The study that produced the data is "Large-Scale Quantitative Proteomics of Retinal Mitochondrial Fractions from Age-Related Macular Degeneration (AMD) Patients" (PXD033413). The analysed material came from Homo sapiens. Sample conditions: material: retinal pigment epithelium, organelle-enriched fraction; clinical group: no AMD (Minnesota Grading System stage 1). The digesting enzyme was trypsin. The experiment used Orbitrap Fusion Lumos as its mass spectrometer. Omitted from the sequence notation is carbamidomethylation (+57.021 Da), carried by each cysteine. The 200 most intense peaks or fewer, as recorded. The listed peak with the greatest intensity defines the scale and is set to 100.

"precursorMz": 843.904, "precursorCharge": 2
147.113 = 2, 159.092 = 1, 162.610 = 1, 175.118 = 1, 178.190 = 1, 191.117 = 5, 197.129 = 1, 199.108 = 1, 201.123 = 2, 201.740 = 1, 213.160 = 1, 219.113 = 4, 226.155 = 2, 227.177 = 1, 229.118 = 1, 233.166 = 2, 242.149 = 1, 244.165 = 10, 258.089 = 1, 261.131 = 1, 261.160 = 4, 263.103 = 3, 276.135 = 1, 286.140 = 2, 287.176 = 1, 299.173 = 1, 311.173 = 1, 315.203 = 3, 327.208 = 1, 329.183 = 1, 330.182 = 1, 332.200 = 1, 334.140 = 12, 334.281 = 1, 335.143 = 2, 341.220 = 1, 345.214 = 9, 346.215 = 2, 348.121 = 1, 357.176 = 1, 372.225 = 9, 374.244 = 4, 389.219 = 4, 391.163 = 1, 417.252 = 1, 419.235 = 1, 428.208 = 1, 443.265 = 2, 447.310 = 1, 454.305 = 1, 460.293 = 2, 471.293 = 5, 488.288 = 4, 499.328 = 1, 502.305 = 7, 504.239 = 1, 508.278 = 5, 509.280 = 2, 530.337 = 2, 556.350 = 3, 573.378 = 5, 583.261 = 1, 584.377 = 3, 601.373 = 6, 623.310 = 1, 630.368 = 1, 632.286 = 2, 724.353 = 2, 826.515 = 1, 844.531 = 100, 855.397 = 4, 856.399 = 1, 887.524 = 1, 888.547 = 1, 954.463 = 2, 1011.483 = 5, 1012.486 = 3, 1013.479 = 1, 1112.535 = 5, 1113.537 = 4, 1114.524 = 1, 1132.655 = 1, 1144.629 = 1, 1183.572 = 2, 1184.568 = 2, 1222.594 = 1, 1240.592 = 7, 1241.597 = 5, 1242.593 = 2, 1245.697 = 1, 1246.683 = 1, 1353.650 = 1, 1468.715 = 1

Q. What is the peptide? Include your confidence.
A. AFDLGATGVMTDYPTK - 0.98

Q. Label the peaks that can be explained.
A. 334.14 b3; 345.21 y3; 1240.59 y12; 191.12 a2; 508.28 y4; 1241.60 y12 13C; 1011.48 y9; 1112.54 y10; 219.11 b2; 855.40 y7; 1113.54 y10 13C; 1012.49 y9 13C; 1184.57 y11 13C; 724.35 y6; 1242.59 y12 13C2; 335.14 b3 13C; 1183.57 y11; 509.28 y4 13C; 954.46 y8; 147.11 y1; 286.14 internal DLG; 346.22 y3 13C; 856.40 y7 13C; 623.31 y5; 1222.59 y12-H2O; 357.18 internal DLGA; 329.18 internal ATGV; 1468.72 y14; 504.24 b5; 327.21 y3-H2O; 242.15 internal LGA; 348.12 internal MTD